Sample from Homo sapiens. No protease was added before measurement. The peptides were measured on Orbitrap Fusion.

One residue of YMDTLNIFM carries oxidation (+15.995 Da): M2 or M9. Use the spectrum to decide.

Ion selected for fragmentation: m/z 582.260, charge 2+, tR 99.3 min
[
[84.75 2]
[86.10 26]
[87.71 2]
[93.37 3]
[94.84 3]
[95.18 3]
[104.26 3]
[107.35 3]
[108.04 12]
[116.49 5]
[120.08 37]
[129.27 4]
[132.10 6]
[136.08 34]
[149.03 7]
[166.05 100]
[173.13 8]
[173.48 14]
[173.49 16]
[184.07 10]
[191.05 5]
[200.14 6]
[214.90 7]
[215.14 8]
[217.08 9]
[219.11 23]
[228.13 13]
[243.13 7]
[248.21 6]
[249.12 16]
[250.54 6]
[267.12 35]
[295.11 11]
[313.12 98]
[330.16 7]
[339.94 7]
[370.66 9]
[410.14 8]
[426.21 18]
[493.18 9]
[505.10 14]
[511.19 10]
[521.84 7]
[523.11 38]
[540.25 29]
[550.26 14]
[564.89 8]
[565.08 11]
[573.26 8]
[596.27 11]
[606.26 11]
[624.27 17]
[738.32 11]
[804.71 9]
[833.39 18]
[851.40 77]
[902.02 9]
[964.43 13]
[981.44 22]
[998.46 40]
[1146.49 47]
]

Agreement with y1 at 166.05, y2 at 313.12 and b7 at 851.40 is found for M9 but not for M2. With the modification at M9, the peptide reads YMDTLNIFM(+15.99).

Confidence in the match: near certain, 99%
Explained peaks:
- 166.05: y1
- 313.12: y2
- 851.40: b7
- 998.46: b8
- 120.08: Imm-F
- 267.12: a2
- 136.08: Imm-Y
- 540.25: y4
- 86.10: Imm-L/I
- 981.44: b8-NH3
- 833.39: b7-H2O
- 426.21: y3
- 624.27: b5
- 249.12: y2-CH4SO
- 550.26: precursor-CH4SO++
- 228.13: internal-LN
- 295.11: b2
- 738.32: b6
- 596.27: a5
- 606.26: b5-H2O
- 511.19: b4
- 493.18: b4-H2O
- 217.08: internal-DT
- 215.14: internal-TL
- 410.14: b3
- 573.26: precursor-H2O++
- 330.16: internal-DTL
- 200.14: internal-LN-CO